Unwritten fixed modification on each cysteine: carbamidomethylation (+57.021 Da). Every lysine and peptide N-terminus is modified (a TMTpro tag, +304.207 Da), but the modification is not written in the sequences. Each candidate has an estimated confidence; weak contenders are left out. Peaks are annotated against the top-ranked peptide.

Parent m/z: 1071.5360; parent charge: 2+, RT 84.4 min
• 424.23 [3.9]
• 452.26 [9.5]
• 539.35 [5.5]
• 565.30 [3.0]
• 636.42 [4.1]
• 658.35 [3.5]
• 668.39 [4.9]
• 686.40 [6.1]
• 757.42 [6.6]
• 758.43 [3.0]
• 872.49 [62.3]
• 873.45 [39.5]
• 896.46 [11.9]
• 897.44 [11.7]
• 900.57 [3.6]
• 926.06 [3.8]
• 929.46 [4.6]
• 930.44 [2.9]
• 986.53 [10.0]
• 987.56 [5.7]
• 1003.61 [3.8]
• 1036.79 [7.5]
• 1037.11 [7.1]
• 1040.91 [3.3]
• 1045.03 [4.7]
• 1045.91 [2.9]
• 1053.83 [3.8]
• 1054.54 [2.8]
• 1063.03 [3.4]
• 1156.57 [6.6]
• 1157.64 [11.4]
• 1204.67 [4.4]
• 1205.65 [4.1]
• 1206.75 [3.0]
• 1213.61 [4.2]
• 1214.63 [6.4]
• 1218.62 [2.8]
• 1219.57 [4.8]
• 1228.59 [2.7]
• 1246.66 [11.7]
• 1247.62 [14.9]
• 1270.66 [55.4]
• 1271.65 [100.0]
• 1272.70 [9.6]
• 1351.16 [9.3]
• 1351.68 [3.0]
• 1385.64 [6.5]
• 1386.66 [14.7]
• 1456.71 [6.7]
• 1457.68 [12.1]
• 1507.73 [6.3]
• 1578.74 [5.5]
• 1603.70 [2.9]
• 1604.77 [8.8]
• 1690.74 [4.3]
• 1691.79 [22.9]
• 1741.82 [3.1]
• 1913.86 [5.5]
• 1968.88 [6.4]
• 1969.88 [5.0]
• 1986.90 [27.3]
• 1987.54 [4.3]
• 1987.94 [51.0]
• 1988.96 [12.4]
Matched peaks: 424.23 is a1+, 452.26 is b1+, 539.35 is b2+, 565.30 is y4+, 636.42 is y5+, 658.35 is a3+, 668.39 is b3-H2O+, 686.40 is b3+, 757.42 is b4+, 758.43 is b4+ 13C, 872.49 is b5+, 873.45 is b5+ 13C, 896.46 is y7+, 929.46 is b6+, 930.44 is b6+ 13C, 986.53 is b7+, 987.56 is b7+ 13C, 1156.57 is y9+, 1213.61 is y10+, 1218.62 is a9+, 1228.59 is b9-H2O+, 1246.66 is b9+, 1270.66 is y11+, 1385.64 is y12+, 1456.71 is y13+, 1603.70 is y14+, 1690.74 is y15+
Putative peptide: FSFADGGPYPYAYQVR
How sure: near certain
Calculated mass: 2141.0543 Da; Cleavages seen: 10 of 15; From protein: FAD-binding protein (KY5_6674, A0A291QJE3); Taxon: Streptomyces formicae; Measured neutral mass: 2141.057 Da

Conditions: The biological material was derived from Streptomyces formicae. Sample details: material: whole-cell biomass; medium: SFM agar; time: 5 days growth. For digestion, trypsin was used. Fragment spectra were generated by CID and measured on Orbitrap Eclipse. Fragment masses are of low resolution, good to about 0.5 m/z.